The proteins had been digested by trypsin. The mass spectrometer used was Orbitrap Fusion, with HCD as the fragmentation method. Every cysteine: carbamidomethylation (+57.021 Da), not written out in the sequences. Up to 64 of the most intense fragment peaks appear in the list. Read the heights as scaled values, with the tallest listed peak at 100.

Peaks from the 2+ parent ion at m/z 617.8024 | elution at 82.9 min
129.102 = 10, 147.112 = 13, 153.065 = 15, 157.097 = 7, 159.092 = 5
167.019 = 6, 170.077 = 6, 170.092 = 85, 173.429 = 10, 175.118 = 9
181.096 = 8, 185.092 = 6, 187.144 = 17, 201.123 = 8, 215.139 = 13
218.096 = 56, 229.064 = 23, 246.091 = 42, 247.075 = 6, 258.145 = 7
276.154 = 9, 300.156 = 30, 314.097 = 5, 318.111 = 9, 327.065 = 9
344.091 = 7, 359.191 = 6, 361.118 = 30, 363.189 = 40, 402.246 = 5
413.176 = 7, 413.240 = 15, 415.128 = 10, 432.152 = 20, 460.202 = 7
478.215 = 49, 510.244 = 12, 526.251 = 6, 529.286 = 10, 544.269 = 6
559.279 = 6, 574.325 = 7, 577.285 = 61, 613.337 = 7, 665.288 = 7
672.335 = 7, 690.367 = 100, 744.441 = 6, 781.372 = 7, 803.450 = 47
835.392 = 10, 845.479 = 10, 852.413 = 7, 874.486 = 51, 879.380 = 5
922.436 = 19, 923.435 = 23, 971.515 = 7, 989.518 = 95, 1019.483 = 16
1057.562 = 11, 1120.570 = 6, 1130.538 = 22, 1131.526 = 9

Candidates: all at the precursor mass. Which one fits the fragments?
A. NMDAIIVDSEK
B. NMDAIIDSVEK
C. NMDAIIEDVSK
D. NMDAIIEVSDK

Option A, NMDAIIVDSEK. Number of matched b and y ions: 13 for A, 11 for B, 10 for C and 10 for D.

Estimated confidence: 99%
Peaks accounted for:
| m/z | ion |
|---|---|
| 147.112 | y_1 |
| 276.154 | y_2 |
| 363.189 | y_3 |
| 478.215 | y_4 |
| 577.285 | y_5 |
| 690.367 | y_6 |
| 803.450 | y_7 |
| 874.486 | y_8 |
| 989.518 | y_9 |
| 1120.570 | y_10 |
| 246.091 | b_2 |
| 361.118 | b_3 |
| 432.152 | b_4 |
| 129.102 | y_1-H2O |
| 258.145 | y_2-H2O |
| 460.202 | y_4-H2O |
| 559.279 | y_5-H2O |
| 971.515 | y_9-H2O |
| 229.064 | b_2-NH3 |
| 344.091 | b_3-NH3 |
| 415.128 | b_4-NH3 |
| 218.096 | a_2 |
| 247.075 | MD internal |
| 300.156 | DAI internal |
| 318.111 | MDA internal |
| 413.240 | DAII internal |